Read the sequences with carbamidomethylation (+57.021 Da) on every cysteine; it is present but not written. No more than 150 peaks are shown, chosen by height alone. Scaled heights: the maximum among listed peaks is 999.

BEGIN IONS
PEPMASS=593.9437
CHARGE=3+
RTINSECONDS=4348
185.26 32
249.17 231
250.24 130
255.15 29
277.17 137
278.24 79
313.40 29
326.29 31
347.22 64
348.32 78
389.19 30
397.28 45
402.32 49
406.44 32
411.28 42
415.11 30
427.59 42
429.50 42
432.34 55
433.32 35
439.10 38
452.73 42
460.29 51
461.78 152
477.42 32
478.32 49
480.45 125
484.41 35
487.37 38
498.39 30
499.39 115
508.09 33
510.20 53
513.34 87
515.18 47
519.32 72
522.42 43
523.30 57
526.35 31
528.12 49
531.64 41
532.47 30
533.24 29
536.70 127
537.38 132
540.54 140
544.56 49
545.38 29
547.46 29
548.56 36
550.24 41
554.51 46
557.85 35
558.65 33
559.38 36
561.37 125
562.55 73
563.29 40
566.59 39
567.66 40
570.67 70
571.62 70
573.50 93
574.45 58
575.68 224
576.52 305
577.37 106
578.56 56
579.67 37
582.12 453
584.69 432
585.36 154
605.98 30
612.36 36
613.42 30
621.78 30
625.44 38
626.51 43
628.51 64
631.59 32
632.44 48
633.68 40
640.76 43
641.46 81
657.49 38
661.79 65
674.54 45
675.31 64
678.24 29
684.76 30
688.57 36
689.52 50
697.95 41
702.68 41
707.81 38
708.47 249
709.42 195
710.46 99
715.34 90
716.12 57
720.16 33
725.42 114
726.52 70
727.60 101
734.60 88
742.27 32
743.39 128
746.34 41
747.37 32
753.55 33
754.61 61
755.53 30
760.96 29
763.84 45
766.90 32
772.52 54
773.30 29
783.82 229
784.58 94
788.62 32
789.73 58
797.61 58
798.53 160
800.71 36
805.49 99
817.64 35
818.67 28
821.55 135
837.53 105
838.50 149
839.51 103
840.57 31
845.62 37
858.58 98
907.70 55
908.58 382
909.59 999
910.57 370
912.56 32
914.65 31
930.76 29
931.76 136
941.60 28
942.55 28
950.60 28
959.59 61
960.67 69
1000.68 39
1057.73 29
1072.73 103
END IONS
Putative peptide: AAHLEGELTDDEWQR[Label:13C(6)15N(4)]
Confidence: 99%
Next best: none in contention
Calculated mass: 1778.8099 Da
Mass error: -0.4 ppm
Share of listed intensity explained: 18%
Backbone bonds with an ion: 9 of 14
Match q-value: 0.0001
Protein: HTH cro/C1-type domain-containing protein (NWMN_0266, A0A0H3K604)
Residues: 146-160
Species: Staphylococcus aureus
Order not fixed by the main ion series: A1-E5, G6-E7
Explained peaks:
576.52  b(11)++
708.47  b(7)
798.53  b(14)++
461.78  b(9)++
821.55  b(8)
743.39  y(5)
536.70  y(8)++
561.37  b(6)-H2O
480.45  y(7)++
499.39  y(3)
725.42  y(5)-H2O or b(13)-H2O++
1072.73  y(8)
858.58  y(6)
734.60  b(13)++
641.46  b(12)++
959.59  y(7)
522.42  b(5)
185.26  y(1)

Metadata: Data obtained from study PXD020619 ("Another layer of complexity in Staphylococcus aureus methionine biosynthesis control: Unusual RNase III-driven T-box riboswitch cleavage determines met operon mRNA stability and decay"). Biological source: Staphylococcus aureus subsp. aureus str. Newman. Proteolytic enzyme: trypsin. Fragmentation technique: CID. Fragment m/z values are accurate only to about 0.5.